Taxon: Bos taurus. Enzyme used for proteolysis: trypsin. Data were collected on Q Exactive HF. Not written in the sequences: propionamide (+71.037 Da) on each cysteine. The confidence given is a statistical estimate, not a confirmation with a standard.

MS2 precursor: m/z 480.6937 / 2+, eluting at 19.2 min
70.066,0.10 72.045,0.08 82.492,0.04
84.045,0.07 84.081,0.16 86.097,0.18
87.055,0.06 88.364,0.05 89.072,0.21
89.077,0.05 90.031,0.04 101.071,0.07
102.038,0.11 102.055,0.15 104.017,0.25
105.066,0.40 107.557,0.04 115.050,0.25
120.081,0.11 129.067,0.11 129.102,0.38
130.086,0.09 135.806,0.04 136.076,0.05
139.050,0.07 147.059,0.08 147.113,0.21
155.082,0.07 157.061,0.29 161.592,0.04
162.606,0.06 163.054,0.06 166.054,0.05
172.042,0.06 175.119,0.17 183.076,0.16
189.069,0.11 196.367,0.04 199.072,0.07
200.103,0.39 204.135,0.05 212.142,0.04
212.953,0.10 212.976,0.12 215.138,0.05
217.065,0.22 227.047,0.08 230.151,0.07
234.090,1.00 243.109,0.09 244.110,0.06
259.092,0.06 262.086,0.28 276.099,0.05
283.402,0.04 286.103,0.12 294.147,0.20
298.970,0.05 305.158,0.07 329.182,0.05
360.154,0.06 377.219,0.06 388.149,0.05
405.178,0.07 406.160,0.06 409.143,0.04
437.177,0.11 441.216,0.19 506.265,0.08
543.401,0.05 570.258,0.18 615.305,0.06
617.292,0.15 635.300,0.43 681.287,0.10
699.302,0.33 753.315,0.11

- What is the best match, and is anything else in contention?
  SCEEFM(ox)K 0.99

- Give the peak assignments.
  imm E-H2O 84.05; imm K-NH3 84.08; imm E 102.06; imm F 120.08; y1-H2O 129.10; y1-NH3 130.09; y1 147.11; y2-CH4SO 230.15; a2 234.09; b2 262.09; y2 294.15; y3-CH4SO 377.22; int(EEF-H2O) 388.15; y6-CH4SO++ 405.18; int(EEF) 406.16; y6++ 437.18; y3 441.22; y4 570.26; y5-CH4SO 635.30; y5-H2O 681.29; y5 699.30

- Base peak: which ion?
  The ion at m/z 234.090 is a2, corresponding to the first 2 residues (SC), charge 1+, minus CO.

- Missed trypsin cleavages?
  None present.

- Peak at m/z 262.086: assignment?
  The peak at m/z 262.086 is the ion b2, which here means the first 2 residues (SC), charge 1+.